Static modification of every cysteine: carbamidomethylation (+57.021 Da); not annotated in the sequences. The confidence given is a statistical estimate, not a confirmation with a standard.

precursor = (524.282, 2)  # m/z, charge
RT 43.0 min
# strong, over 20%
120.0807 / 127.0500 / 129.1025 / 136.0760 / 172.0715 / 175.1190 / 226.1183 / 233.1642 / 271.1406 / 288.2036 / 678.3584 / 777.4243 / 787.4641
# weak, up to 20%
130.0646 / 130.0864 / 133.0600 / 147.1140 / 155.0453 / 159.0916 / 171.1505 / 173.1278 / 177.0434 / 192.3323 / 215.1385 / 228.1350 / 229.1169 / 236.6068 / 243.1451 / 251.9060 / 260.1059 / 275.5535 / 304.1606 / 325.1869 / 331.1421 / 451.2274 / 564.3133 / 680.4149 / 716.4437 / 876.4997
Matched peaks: 120.08 imm F, 155.05 b2-NH3, 172.07 b2, 175.12 y1, 228.14 int(NL), 243.15 a3, 271.14 b3, 304.16 y2, 451.23 y3, 564.31 y4, 678.36 y5, 777.42 y6, 876.50 y7
Hits:
  GNVVNLFER | 99%
PTMs: none; Molecular formula: C46H74N14O14; Theoretical neutral mass: 1046.5509 Da; Bond coverage: 7 of 8; Protein's organism: Legionella pneumophila; Measured neutral mass: 1046.549 Da

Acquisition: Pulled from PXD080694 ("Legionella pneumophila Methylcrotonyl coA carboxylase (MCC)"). The study's record names Legionella pneumophila subsp. pneumophila and Legionella pneumophila subsp. pneumophila str. Philadelphia 1. Endogenous methylcrotonyl-CoA carboxylase from Legionella pneumophila was purified by affinity chromatography and resolved by SDS-PAGE. Excised gel bands were analysed by mass spectrometry to confirm the protein components identified in the cryo-EM structure. The sample: strain: Philadelphia 1 (ATCC 33152); extract: StrepXT affinity purification, SDS-PAGE gel band. Proteins were cut into peptides with trypsin. MS used: Orbitrap Exploris 240.